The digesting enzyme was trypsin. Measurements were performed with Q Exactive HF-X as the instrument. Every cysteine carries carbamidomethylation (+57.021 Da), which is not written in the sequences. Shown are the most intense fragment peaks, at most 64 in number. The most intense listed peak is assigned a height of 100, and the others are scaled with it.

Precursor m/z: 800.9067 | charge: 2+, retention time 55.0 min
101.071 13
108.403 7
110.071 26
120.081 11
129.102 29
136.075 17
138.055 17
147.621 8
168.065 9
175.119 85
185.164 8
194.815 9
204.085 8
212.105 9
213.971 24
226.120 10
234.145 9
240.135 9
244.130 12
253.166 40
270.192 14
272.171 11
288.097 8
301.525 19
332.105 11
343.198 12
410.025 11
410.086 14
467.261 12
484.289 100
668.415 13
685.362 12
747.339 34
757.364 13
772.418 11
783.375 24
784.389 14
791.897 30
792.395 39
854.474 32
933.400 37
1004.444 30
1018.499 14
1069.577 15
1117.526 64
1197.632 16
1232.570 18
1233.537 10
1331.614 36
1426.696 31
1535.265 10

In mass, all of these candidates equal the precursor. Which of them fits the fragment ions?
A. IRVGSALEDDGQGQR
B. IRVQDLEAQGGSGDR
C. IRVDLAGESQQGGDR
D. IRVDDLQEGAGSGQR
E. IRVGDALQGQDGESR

Pick C, IRVDLAGESQQGGDR. Matching b and y ions: 5 for A, 7 for B, 14 for C, 7 for D and 5 for E.

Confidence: high, 99%
What each peak is: {"175.119": "y1", "747.339": "y7", "933.400": "y9", "1004.444": "y10", "1117.526": "y11", "1232.570": "y12", "1331.614": "y13", "270.192": "b2", "484.289": "b4", "668.415": "b6", "854.474": "b8", "1069.577": "b10", "1197.632": "b11", "1426.696": "b14", "253.166": "b2-NH3", "467.261": "b4-NH3", "791.897": "parent-H2O 2+", "792.395": "parent-NH3 2+", "101.071": "immonium Q"}